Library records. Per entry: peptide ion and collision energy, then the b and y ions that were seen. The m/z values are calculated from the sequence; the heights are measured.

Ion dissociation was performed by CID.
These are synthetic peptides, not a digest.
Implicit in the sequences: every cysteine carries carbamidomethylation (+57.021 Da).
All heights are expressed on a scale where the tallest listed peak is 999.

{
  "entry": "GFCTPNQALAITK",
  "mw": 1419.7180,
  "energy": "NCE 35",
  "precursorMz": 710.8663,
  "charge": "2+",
  "ms2": [[205.097, 24, "b2"], [248.160, 140, "y2"], [361.245, 91, "y3"], [365.128, 225, "b3"], [432.282, 151, "y4"], [466.175, 139, "b4"], [478.282, 35, "y9^2"], [528.806, 18, "y10^2"], [545.366, 77, "y5"], [563.228, 33, "b5"], [608.821, 677, "y11^2"], [616.403, 60, "y6"], [677.271, 15, "b6"], [682.356, 79, "y12^2"], [744.461, 17, "y7"], [805.330, 16, "b7"], [858.504, 58, "y8"], [876.367, 51, "b8"], [955.557, 999, "y9"], [989.451, 113, "b9"], [1056.605, 537, "y10"], [1060.488, 93, "b10"], [1173.572, 280, "b11"], [1216.635, 35, "y11"], [1274.620, 52, "b12"]]
}

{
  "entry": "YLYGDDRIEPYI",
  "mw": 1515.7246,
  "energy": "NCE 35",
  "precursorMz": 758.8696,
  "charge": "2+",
  "ms2": [[277.155, 58, "b2"], [295.165, 61, "y2"], [392.218, 476, "y3"], [440.218, 21, "b3"], [442.201, 1, "b7^2"], [453.240, 1, "y7^2"], [497.239, 8, "b4"], [521.261, 35, "y4"], [539.264, 2, "y9^2"], [563.264, 4, "b9^2"], [611.791, 192, "b10^2"], [612.266, 192, "b5"], [620.796, 182, "y10^2"], [634.345, 8, "y5"], [677.338, 19, "y11^2"], [693.322, 426, "b11^2"], [727.293, 20, "b6"], [790.446, 19, "y6"], [883.394, 20, "b7"], [905.473, 40, "y7"], [996.479, 111, "b8"], [1020.500, 29, "y8"], [1077.521, 110, "y9"], [1125.521, 999, "b9"], [1222.574, 23, "b10"], [1240.584, 198, "y10"], [1353.668, 2, "y11"], [1385.637, 8, "b11"]]
}

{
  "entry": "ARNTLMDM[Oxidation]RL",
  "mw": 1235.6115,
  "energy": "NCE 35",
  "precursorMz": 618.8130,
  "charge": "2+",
  "ms2": [[228.146, 12, "b2"], [288.203, 8, "y2"], [341.157, 7, "y5^2"], [342.188, 11, "b3"], [344.184, 14, "b6^2"], [397.699, 1, "y6^2"], [435.238, 600, "y3"], [443.236, 8, "b4"], [475.215, 1, "b8^2"], [505.244, 47, "y8^2"], [550.265, 16, "y4"], [553.266, 106, "b9^2"], [556.320, 23, "b5"], [583.294, 45, "y9^2"], [681.306, 17, "y5"], [687.361, 31, "b6"], [794.390, 12, "y6"], [802.388, 999, "b7"], [895.438, 12, "y7"], [949.423, 11, "b8"], [1009.481, 26, "y8"], [1105.524, 1, "b9"]]
}

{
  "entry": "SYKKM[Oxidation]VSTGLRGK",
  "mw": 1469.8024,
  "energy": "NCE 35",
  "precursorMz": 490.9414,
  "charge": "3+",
  "ms2": [[147.113, 4, "y1"], [180.621, 1, "y3^2"], [190.102, 2, "b3^2"], [204.134, 20, "y2"], [237.163, 6, "y4^2"], [251.103, 157, "b2"], [254.150, 6, "b4^2"], [265.674, 23, "y5^2"], [316.198, 128, "y6^2"], [327.668, 40, "b5^2"], [359.714, 105, "y7^2"], [360.235, 93, "y3"], [377.202, 166, "b6^2"], [379.198, 58, "b3"], [409.248, 54, "y8^2"], [420.718, 134, "b7^2"], [471.242, 162, "b8^2"], [473.319, 452, "y4"], [482.766, 111, "y9^2"], [499.752, 19, "b9^2"], [507.293, 64, "b4"], [530.341, 697, "y5"], [546.813, 499, "y10^2"], [556.294, 36, "b10^2"], [610.861, 999, "y11^2"], [631.389, 819, "y6"], [634.345, 79, "b11^2"], [654.328, 72, "b5"], [662.856, 52, "b12^2"], [692.392, 98, "y12^2"], [718.421, 416, "y7"], [753.396, 83, "b6"], [817.489, 69, "y8"], [840.428, 31, "b7"], [941.476, 5, "b8"], [964.524, 48, "y9"], [998.498, 1, "b9"], [1092.619, 5, "y10"], [1111.582, 1, "b10"]]
}